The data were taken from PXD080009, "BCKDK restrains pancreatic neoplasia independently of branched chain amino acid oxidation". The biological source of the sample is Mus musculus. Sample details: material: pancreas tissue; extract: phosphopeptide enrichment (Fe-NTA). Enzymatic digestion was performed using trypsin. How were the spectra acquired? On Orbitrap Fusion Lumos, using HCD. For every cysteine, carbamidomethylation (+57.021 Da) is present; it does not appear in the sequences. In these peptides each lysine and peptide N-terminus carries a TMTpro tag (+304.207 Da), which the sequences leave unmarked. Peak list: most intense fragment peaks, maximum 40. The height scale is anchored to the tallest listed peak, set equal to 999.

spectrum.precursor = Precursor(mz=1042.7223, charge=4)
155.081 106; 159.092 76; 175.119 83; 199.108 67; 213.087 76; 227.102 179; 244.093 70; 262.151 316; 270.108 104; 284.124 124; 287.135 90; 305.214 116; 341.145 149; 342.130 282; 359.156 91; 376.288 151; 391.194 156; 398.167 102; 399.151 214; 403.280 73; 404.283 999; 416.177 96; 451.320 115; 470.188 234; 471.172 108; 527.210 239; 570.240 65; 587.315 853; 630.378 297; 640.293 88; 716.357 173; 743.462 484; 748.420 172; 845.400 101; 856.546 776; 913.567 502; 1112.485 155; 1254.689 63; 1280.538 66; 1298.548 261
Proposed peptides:
1) VPELLGPEDQLVLGPDQPEDEVGES(ph)S(ph)EEEPVESR, probability 90%
Modified residues: phosphorylation on S25 and phosphorylation on S26; Chemical formula: C165[13C]7H274N40[15N]2O73P2; Precursor error: -1.7 ppm; Explained intensity: 82%; Order not fixed by the main ion series: P2-E3, P7-D9, Q10-E27, P30-V31
Explained peaks:
m/z 155.081: int(GP)
m/z 175.119: y1
m/z 199.108: int(PE-CO)
m/z 213.087: int(PD)
m/z 227.102: int(PE)
m/z 244.093: int(DQ)
m/z 262.151: y2
m/z 270.108: int(GPD)
m/z 284.124: int(GPE)
m/z 305.214: cleaved tag
m/z 341.145: int(PDQ)
m/z 342.130: int(PED)
m/z 376.288: a1
m/z 391.194: y3
m/z 398.167: int(GPDQ)
m/z 399.151: int(GPED)
m/z 404.283: b1
m/z 470.188: int(PEDQ)
m/z 471.172: int(PEDE)
m/z 570.240: int(PEDEV)
m/z 587.315: y5
m/z 630.378: b3
m/z 716.357: y6
m/z 743.462: b4
m/z 845.400: y7
m/z 856.546: b5
m/z 913.567: b6
m/z 1254.689: b9